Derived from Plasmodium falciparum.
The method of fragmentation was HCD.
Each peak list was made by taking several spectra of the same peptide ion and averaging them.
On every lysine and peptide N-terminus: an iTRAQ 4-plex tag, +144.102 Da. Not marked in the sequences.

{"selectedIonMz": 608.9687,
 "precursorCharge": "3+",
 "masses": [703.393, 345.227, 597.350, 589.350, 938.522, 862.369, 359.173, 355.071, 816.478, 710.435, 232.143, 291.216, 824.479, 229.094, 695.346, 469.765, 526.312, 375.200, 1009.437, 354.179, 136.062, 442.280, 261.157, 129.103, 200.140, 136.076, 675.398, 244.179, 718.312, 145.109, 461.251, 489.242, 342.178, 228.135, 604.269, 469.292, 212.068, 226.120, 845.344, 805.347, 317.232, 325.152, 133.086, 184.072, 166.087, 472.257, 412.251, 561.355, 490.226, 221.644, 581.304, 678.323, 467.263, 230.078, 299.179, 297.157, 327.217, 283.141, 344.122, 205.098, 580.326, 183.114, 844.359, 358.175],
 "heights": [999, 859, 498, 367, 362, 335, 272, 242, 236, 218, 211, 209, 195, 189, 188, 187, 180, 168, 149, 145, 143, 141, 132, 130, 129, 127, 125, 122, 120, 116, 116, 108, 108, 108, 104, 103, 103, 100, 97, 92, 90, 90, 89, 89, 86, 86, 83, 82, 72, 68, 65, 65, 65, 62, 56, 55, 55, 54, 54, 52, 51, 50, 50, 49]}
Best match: SLPFNINSFYS[Phospho]RR (uncertain); else SLPFNINS[Phospho]FYSRR (outside chance)
Assignments, taking the likeliest candidate: 1009.44 y7 | 232.14 b1 | 345.23 b2 | 442.28 b3 | 589.35 b4 | 703.39 b5 | 816.48 b6 | 327.22 b2-H2O | 317.23 a2 | 561.36 a4 | 675.40 a5 | 342.18 NIN internal | 359.17 PFN internal | 375.20 FNI internal | 472.26 LPFN internal | 489.24 FNIN internal | 136.08 imm(Y) | 145.11 tag ion